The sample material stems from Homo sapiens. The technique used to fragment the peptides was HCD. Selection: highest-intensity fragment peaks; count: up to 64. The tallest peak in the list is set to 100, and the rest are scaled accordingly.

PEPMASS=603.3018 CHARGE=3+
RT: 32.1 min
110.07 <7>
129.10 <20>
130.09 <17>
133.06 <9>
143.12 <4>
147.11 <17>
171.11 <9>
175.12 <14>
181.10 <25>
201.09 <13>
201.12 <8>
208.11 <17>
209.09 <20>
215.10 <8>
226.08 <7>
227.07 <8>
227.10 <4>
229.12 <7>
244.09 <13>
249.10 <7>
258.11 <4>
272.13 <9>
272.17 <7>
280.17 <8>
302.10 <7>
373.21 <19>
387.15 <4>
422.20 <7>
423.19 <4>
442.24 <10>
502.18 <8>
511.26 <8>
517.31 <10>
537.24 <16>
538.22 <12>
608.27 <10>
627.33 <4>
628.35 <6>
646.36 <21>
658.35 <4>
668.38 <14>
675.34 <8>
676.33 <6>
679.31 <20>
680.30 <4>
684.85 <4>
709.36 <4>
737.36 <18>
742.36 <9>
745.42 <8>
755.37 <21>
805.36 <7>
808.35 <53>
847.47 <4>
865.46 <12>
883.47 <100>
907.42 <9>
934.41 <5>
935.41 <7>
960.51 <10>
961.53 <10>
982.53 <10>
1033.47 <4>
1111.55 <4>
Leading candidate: QPVDDAAEVPQREPEK [99%]
PTMs: none; Elemental formula: C76H122N22O29; Calculated monoisotopic mass: 1806.8748 Da; Share of listed intensity explained: 65%; Backbone bonds with an ion: 8 of 15; From protein: Protein OS-9 (OS9, Q13438); Location: 387-402; Observed mass: 1806.884 Da; Order not fixed by the main ion series: Q1-V3, A6-E8, P10-Q11, R12-E13, P14-E15
Peaks accounted for: y7 883.47; b8-H2O 808.35; b7-H2O 679.31; y1-H2O 129.10; b2-NH3 209.09; y3 373.21; internal PQREPE 737.36; y1-NH3 130.09; y1 147.11; b2-H2O 208.11; b5-H2O 537.24; internal AE 201.09; b5-NH3 538.22; y7-H2O 865.46; y7^2 442.24; y8 982.53; b6-H2O 608.27; internal AAE 272.13; b9-H2O 907.42; y13^2 742.36; internal VD 215.10; internal EV-CO 201.12; internal PQRE 511.26; internal DDA 302.10; b4-H2O 422.20; internal EV 229.12; y12-NH3^2 676.33; y5 658.35; internal DAA 258.11; b7-NH3 680.30; internal EP 227.10; y12^2 684.85; y11^2 627.33; b4-NH3 423.19; internal DAAE 387.15